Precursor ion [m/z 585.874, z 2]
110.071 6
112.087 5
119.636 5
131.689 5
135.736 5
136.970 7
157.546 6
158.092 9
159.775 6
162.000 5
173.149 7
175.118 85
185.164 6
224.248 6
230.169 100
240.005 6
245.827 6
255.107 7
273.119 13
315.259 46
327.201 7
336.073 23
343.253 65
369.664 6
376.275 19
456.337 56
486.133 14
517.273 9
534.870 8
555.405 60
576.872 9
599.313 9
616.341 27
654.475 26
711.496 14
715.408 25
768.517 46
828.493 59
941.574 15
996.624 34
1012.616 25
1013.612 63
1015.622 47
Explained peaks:
- y1, 175.12
- y5, 517.27
- y6, 616.34
- y7, 715.41
- y8, 828.49
- b1, 343.25
- b2, 456.34
- b3, 555.41
- b4, 654.48
- b5, 711.50
- b6, 768.52
- b8, 996.62
- y1-17, 158.09
- y2-17, 273.12
- y6-17, 599.31
- a1, 315.26
- parent-18^2, 576.87
- int VGGI, 327.20
- immonium R-17, 112.09
- tag ion, 230.17
Match: [TMT6plex]-ILVVGGIDR
Est. probability: 99%
Monoisotopic mass: 1169.7335 Da
Intensity explained: 70%
Protein: Lysine--tRNA ligase (KARS1, A0A8C0S9D2)
Location: 334-342
Species: Canis lupus
Observed mass: 1169.733 Da
Order not fixed by the main ion series: I7-D8

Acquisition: Taxon: Canis lupus familiaris. The peptides result from digestion with trypsin. Spectra were acquired on Orbitrap Fusion Lumos.